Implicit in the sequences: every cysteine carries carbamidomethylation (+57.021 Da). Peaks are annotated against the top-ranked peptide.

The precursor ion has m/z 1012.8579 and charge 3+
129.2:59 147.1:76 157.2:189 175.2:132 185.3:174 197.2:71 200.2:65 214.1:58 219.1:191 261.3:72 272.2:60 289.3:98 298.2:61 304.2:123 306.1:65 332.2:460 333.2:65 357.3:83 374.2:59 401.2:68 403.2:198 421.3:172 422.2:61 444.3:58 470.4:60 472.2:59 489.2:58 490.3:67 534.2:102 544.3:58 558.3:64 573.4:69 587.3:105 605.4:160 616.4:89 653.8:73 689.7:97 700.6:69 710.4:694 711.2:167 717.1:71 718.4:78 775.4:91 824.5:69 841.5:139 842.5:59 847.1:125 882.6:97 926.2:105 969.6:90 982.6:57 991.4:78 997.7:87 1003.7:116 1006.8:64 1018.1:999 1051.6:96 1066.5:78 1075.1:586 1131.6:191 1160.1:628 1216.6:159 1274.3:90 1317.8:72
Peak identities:
- 157.2: a2+ or y1-H2O+
- 175.2: y1+
- 185.3: b2+
- 304.2: y2+
- 332.2: b3+
- 403.2: b4+
- 421.3: y7++
- 472.2: b5-H2O+
- 490.3: b5+
- 534.2: y4+
- 587.3: b6-H2O+
- 605.4: b6+
- 653.8: y11++
- 710.4: y12++
- 718.4: b7+
- 775.4: b8+
- 824.5: y7-NH3+
- 841.5: y7+
- 842.5: y7+ 13C
- 847.1: y15++
- 882.6: y16++
- 926.2: y17++
- 969.6: y18++
- 1018.1: y19++
- 1051.6: y9+
- 1075.1: y20++
- 1131.6: y21++
- 1160.1: y22++
- 1216.6: y23++
- 1274.3: y24++
- 1317.8: y25++
Best match: AIM[Oxidation]ASDLGLNPSSAGTDIRVPLPPLTEER
Conf.: 99%
Modified residues: oxidation on M3 | Calculated monoisotopic mass: 3035.5598 Da | Matched intensity: 71% | Backbone bonds with an ion: 20 of 28 | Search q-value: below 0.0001 | Neutral mass: 3035.552 Da

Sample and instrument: The protease here was trypsin. Mass spectrometer: Orbitrap Fusion Lumos. Fragment m/z values are accurate only to about 0.5.